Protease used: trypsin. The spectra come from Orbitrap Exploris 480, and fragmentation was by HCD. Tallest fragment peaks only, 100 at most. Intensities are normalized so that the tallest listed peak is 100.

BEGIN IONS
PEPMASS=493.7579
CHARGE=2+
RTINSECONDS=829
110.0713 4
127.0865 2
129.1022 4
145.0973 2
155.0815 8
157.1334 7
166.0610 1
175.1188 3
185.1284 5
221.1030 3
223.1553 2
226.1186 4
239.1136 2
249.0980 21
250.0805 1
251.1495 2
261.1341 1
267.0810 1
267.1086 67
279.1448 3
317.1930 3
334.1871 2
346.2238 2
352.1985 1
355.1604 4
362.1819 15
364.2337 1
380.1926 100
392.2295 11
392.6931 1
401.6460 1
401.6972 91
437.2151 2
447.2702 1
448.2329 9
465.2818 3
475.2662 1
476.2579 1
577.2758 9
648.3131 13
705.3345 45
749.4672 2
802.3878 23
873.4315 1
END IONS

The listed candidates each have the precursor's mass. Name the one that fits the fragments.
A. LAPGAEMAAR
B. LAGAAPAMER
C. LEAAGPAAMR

LAPGAEMAAR, listed as A. Looking at matched b and y ions, we get 11 for A, 6 for B and 4 for C.

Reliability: 99%
Identified fragments: y1 +R at 175.1188 | y3 +AA at 317.1930 | y4 +M at 448.2329 | y5 +E at 577.2758 | y6 +A at 648.3131 | y7 +G at 705.3345 | y8 +P at 802.3878 | y8^2 at 401.6972 | y9 +A at 873.4315 | y9^2 at 437.2151 | b2 +LA at 185.1284 | y8-H2O^2 at 392.6931 | b5-H2O at 392.2295 | a2 at 157.1334 | int PG-CO at 127.0865 | int PG at 155.0815 | int APG at 226.1186 | int PGAE at 355.1604